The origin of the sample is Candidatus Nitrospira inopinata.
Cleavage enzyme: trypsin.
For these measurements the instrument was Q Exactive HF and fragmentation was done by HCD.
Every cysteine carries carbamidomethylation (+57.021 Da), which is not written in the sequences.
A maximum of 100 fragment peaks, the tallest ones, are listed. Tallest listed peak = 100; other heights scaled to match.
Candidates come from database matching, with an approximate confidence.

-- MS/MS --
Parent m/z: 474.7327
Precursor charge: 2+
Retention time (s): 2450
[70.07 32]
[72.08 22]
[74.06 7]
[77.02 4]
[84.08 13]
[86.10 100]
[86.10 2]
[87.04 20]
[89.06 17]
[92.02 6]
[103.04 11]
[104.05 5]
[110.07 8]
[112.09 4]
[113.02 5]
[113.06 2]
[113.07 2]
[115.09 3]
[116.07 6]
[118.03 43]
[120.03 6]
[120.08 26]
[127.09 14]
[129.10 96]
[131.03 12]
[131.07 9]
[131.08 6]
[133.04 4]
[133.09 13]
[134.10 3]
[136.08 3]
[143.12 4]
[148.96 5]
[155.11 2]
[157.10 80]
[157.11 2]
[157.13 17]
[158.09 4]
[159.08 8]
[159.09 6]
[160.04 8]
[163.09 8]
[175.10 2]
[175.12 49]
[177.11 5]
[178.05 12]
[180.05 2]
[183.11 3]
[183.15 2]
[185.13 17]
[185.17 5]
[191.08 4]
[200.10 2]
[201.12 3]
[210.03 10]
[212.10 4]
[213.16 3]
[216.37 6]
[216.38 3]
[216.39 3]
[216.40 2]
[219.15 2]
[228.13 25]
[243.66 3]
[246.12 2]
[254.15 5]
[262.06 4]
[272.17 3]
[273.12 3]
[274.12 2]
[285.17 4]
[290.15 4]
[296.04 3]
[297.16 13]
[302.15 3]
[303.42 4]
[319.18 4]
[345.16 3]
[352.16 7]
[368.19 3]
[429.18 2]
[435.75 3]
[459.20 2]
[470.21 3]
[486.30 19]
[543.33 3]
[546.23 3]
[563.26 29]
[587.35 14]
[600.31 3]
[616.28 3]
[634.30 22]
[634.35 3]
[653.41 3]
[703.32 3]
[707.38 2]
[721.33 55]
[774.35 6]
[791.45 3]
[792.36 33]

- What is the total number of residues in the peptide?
  The peptide has 8 residues.

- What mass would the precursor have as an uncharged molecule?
  947.451 Da, where the mass equals 2 times (m/z − 1.00728).

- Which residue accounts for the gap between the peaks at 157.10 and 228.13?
  The distance between the peaks is 71.03, which fits the residue mass of alanine (A), 71.04.

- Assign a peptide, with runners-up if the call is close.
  {"(+43.01)-LASASWDR": "very likely"}

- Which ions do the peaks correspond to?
  immonium L/I 86.10; immonium R-NH3 112.09; a1 129.10; internal AS-CO 131.08; b1 157.10; y1-H2O 157.11; y1-NH3 158.09; internal AS 159.08; immonium W 159.09; y1 175.12; b2 228.13; internal SW-CO 246.12; y2-NH3 273.12; internal SW 274.12; y2 290.15; b3-H2O 297.16; internal ASW 345.16; y6-H2O^2+ 352.16; b4-H2O 368.19; y3-NH3 459.20; y4-NH3 546.23; y4 563.26; y5-H2O 616.28; y5 634.30; y6-H2O 703.32; y6 721.33; y7 792.36

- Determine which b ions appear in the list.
  b1 and b2.

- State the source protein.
  Uncharacterized protein (NITINOP_3307, A0A0S4KV49), residues 346 to 353.

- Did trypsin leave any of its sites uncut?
  The peptide contains none.